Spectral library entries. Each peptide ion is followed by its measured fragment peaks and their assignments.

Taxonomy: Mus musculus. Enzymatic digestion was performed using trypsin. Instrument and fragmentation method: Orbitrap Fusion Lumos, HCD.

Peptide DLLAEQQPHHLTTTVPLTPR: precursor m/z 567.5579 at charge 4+
• 159.091	409
• 169.133	452
• 175.119	1312 (y_1)
• 183.112	409
• 183.148	1028 (internal PL-CO)
• 199.178	587
• 201.123	5000 (a_2)
• 211.143	799 (internal PL)
• 213.086	413
• 216.097	480
• 217.135	499
• 225.098	716
• 229.118	2475 (b_2)
• 240.100	408
• 240.135	477
• 255.145	516 (y_2-NH3)
• 263.139	977
• 272.172	1019 (y_2)
• 283.175	552 (y_5-H2O(2+))
• 292.181	4550 (y_5(2+))
• 312.187	513
• 324.146	498
• 342.202	1465 (b_3)
• 373.220	2253 (y_3)
• 470.282	535
• 486.304	2282 (y_4)
• 510.262	454
• 518.276	878
• 518.771	1240
• 527.772	420
• 539.324	570
• 583.356	9999 (y_5)
• 602.808	493
• 604.794	588
• 612.249	750
• 612.760	455
• 613.801	743
• 614.301	747
• 641.339	586
• 661.333	609
• 670.342	1291 (b_6)
• 677.374	703
• 734.866	459
• 735.410	441 (y_13(2+))
• 737.360	477
• 752.391	565
• 766.379	538
• 767.398	421
• 770.400	547 (a_7)
• 775.391	1446
• 776.407	843
• 784.397	1608 (b_14-H2O(2+))
• 793.402	488 (b_14(2+))
• 798.402	556 (b_7)
• 804.951	503
• 805.447	552
• 853.429	452
• 854.961	456 (y_15-NH3(2+))
• 890.435	763
• 941.460	525
• 1037.502	796
• 1137.550	468
• 1155.571	433
• 1226.600	480
Match probability: 0.99

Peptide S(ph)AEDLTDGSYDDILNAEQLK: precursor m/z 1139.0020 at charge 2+
• 175.118	600
• 201.122	844 (internal DL-CO)
• 204.086	987
• 224.102	572
• 229.118	906 (internal DL)
• 239.043	635 (b_2)
• 245.076	1228 (internal ED)
• 252.097	765
• 260.196	1400 (y_2)
• 270.108	5039 (b_3-H3PO4)
• 312.155	719
• 329.146	757 (internal AEQ)
• 357.140	1117
• 367.127	749
• 368.087	1061 (b_3)
• 370.246	727 (y_3-H2O)
• 371.229	1382 (y_3-NH3)
• 385.136	9999 (b_4-H3PO4)
• 388.255	1815 (y_3)
• 443.187	698 (internal NAEQ)
• 452.212	531
• 468.175	588
• 470.224	1412
• 480.209	643
• 483.113	1804 (b_4)
• 498.220	2749 (b_5-H3PO4)
• 499.287	939 (y_4-H2O)
• 517.299	1975 (y_4)
• 539.253	627
• 553.257	530
• 581.257	3005
• 588.335	3437 (y_5)
• 599.267	1254 (b_6-H3PO4)
• 685.353	1116 (y_6-NH3)
• 696.286	977
• 702.377	4882 (y_6)
• 714.303	988
• 736.238	524
• 753.307	579
• 771.320	804 (b_8-H3PO4)
• 815.463	4870 (y_7)
• 822.327	818
• 840.345	709
• 867.340	735
• 928.543	2010 (y_8)
• 1003.416	623
• 1043.572	2373 (y_9)
• 1044.558	699
• 1087.490	609
• 1141.562	740 (y_10-NH3)
• 1158.583	2966
• 1208.590	774
• 1209.573	759
• 1321.660	3093 (y_11)
• 1388.605	804
• 1408.691	1675 (y_12)
• 1447.711	569 (y_13-H2O)
• 1465.718	4240 (y_13)
• 1516.668	634
• 1517.673	911
• 1563.740	629
• 1580.737	2795 (y_14)
• 1664.778	565 (y_15-NH3)
• 1681.786	2866 (y_15)
Match probability: 0.90